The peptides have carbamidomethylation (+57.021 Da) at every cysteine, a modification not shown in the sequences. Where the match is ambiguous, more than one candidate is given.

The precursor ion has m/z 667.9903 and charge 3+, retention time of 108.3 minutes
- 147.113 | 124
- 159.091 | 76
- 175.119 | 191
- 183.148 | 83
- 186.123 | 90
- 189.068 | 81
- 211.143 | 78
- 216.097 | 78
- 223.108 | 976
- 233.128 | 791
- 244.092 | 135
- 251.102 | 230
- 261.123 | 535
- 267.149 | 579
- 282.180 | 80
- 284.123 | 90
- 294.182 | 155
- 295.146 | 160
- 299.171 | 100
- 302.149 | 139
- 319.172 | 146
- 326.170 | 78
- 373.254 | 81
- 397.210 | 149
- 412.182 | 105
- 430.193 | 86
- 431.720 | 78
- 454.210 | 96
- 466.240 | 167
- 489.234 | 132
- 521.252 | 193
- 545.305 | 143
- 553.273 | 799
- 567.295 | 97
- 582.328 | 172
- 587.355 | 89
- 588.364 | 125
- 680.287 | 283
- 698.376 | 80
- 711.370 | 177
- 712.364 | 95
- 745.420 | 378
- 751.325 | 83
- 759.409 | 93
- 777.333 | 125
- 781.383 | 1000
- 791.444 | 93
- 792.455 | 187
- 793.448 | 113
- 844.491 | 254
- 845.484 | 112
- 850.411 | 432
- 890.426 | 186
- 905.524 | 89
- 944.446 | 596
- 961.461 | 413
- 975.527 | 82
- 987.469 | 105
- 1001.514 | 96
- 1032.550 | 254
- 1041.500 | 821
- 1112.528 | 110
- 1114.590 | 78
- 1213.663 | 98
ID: SYEGKDPLAPYIDSFSGR
How sure: 0.99
Mods: none; Formula: C90H132N22O30; Intensity explained: 61%; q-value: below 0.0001; Taxon: Glycine max; Observed mass: 2000.949 Da; Stretches of unproven order: S1-Y2, E3-D6, I12-D13, S16-G17
Assignments: 175.119 (y_1), 183.148 (int(PL-CO)), 186.123 (int(GK)), 211.143 (int(PL)), 223.108 (a_2), 233.128 (int(PY-CO)), 251.102 (b_2), 261.123 (int(PY)), 282.180 (int(PLA)), 302.149 (y_3-NH3), 319.172 (y_3), 326.170 (int(DPL)), 397.210 (int(DPLA)), 430.193 (int(EGKD)), 466.240 (y_4), 489.234 (int(PYID)), 521.252 (y_9^2+), 553.273 (y_5), 680.287 (b_6), 777.333 (b_7), 781.383 (y_7), 890.426 (b_8), 944.446 (y_8), 961.461 (b_9), 1041.500 (y_9), 1112.528 (y_10)

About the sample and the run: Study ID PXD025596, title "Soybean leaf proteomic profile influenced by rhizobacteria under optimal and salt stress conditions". Sample species: Glycine max. Recorded for this sample: material: leaf; setting: growth chamber, vermiculite; time: 28 days after planting. Peptides were produced with trypsin as the protease. What were the spectra measured on? Q Exactive HF.